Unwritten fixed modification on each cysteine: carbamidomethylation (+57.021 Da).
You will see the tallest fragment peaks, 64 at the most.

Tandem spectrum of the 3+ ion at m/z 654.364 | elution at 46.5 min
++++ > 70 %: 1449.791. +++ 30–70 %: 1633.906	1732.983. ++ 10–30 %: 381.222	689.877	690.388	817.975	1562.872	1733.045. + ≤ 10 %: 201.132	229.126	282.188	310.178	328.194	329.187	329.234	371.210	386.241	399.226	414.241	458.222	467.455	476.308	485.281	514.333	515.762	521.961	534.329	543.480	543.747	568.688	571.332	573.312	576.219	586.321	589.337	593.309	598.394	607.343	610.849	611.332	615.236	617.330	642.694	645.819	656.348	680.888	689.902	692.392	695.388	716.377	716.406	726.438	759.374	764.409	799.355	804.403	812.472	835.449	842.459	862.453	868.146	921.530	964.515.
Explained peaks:
y5: 589.337
y8 +GFK: 921.530
y11²⁺ +ALD: 610.849
y13²⁺ +SA: 689.877
y14 +A: 1449.791
y15 +I: 1562.872
y16 +A: 1633.906
y17 +V: 1732.983
b3 +EVV: 328.194
b4 +A: 399.226
b9: 812.472
y5-H2O: 571.332
b3-H2O: 310.178
b4-H2O: 381.222
int. EAK: 329.187
Plausible peptides:
* EVVAIASAALDGFKNEAKK (highly likely, 90%)
Modifications: none; Calculated monoisotopic mass: 1960.0629 Da; Explained intensity: 54%; Bonds covered: 9 of 18; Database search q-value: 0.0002; Measured neutral mass: 1960.070 Da; Order not shown by the fragments: E1-V2, S7-A8, L10-D11, G12-K14, N15-K19

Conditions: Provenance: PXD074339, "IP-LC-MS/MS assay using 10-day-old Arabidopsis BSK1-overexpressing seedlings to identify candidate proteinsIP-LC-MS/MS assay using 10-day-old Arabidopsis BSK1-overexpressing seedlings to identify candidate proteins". The analysed material came from Arabidopsis thaliana. Sample conditions: material: seedlings; time: 10 days; extract: anti-GFP immunoprecipitation. Digestion of the proteins employed trypsin. Mass spectrometer timsTOF Pro, fragmentation CID.